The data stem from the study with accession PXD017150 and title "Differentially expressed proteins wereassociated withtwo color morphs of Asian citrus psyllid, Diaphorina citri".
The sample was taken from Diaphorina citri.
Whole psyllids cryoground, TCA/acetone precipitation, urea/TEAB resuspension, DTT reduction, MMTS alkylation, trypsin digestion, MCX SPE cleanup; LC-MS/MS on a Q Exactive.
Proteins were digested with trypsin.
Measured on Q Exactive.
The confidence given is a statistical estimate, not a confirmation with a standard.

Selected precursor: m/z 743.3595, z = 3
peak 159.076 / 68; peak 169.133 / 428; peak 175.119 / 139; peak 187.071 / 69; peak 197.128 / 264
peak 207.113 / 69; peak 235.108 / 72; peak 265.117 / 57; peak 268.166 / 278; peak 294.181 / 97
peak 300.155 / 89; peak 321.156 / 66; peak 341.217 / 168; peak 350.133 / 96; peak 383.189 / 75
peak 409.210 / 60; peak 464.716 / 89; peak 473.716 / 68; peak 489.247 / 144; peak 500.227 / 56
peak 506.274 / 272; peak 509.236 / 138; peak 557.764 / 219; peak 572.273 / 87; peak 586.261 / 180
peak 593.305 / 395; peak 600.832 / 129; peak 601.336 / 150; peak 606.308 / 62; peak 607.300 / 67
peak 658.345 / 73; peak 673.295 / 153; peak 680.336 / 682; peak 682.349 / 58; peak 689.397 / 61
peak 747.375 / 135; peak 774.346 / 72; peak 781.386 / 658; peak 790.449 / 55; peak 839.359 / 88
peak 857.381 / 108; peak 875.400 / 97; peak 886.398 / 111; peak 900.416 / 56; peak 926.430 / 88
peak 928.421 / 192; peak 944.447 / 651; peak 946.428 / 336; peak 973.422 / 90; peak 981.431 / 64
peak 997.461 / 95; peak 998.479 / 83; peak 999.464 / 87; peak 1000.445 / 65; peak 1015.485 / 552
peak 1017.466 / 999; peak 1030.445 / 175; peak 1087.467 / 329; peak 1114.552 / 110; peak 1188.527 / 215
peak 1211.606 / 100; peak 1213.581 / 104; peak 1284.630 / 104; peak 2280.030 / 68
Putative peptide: DAYVHSTTAAPVAYTSSPAYR
Estimated confidence: 99%
Formula: C99H146N26O33 | Mass error: +0.9 ppm | Cleavages seen: 16 of 20 | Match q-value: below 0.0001 | Order not shown by the fragments: D1-A2, V4-H5, P18-Y20
Fragment annotation:
ion	m/z
a(2)	159.076
PV-CO internal	169.133
y(1)	175.119
b(2)	187.071
PV internal	197.128
AY-CO internal	207.113
AY internal	235.108
YT internal	265.117
APV internal	268.166
y(2)-NH3	321.156
b(3)	350.133
b(9)-H2O²⁺	464.716
b(9)²⁺	473.716
y(4)-NH3	489.247
b(10)-H2O²⁺	500.227
y(4)	506.274
b(10)²⁺	509.236
b(11)²⁺	557.764
b(5)	586.261
y(5)	593.305
y(11)²⁺	606.308
b(12)²⁺	607.300
b(6)	673.295
y(6)	680.336
b(7)	774.346
y(7)	781.386
b(8)-H2O	857.381
b(8)	875.400
y(8)-H2O	926.430
b(9)-H2O	928.421
y(8)	944.447
b(9)	946.428
y(9)-H2O	997.461
b(10)-H2O	999.464
y(9)	1015.485
b(10)	1017.466
y(10)	1114.552
y(11)	1211.606
b(12)	1213.581
b(13)	1284.630
Another precursor seems to contribute: ADLTGGSGQEYDFK (2+), giving y(2) 294.181, b(3) 300.155, y(3) 409.210, y(4) 572.273, y(7) 886.398, y(8) 973.422, y(9) 1030.445, y(10) 1087.467